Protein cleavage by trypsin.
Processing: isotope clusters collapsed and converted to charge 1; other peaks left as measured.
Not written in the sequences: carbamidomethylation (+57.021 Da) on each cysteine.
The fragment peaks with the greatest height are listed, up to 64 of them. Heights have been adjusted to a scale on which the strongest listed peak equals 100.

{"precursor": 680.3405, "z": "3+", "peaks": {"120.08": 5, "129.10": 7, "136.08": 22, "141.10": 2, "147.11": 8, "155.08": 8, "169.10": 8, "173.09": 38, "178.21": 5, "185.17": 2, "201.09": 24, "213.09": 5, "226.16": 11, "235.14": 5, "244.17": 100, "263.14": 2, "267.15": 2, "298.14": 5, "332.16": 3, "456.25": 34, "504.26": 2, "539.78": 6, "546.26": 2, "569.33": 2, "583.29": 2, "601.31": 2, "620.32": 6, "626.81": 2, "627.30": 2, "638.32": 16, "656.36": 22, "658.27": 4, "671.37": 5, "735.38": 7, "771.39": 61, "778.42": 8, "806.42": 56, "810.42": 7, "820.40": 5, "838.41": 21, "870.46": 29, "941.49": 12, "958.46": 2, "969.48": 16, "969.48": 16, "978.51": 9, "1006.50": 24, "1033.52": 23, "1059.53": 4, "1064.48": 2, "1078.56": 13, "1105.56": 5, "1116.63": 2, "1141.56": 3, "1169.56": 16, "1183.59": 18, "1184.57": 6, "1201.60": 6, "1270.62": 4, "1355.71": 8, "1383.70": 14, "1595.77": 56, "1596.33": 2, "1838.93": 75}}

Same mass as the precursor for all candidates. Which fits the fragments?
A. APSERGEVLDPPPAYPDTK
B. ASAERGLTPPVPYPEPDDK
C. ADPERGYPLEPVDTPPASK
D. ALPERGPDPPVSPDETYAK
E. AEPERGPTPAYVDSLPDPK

Option E. Matching the b and y ions to the spectrum gives 2 for A, 2 for B, 2 for C, 1 for D and 16 for E.

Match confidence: confident
Annotation: 147.11 -> y1, 244.17 -> y2, 456.25 -> y4, 569.33 -> y5, 656.36 -> y6, 771.39 -> y7, 870.46 -> y8, 1033.52 -> y9, 1201.60 -> y11, 601.31 -> y11²⁺, 1838.93 -> y17, 201.09 -> b2, 298.14 -> b3, 838.41 -> b8, 1006.50 -> b10, 1169.56 -> b11, 129.10 -> y1-H2O, 226.16 -> y2-H2O, 1184.57 -> y11-NH3, 820.40 -> b8-H2O, 173.09 -> a2, 810.42 -> a8, 978.51 -> a10, 1141.56 -> a11, 141.10 -> int. PA-CO, 155.08 -> int. GP, 169.10 -> int. PA, 213.09 -> int. PD, 235.14 -> int. YV-CO, 263.14 -> int. YV, 332.16 -> int. PAY, 546.26 -> int. PAYVD, 638.32 -> int. PERGPT, 136.08 -> imm Y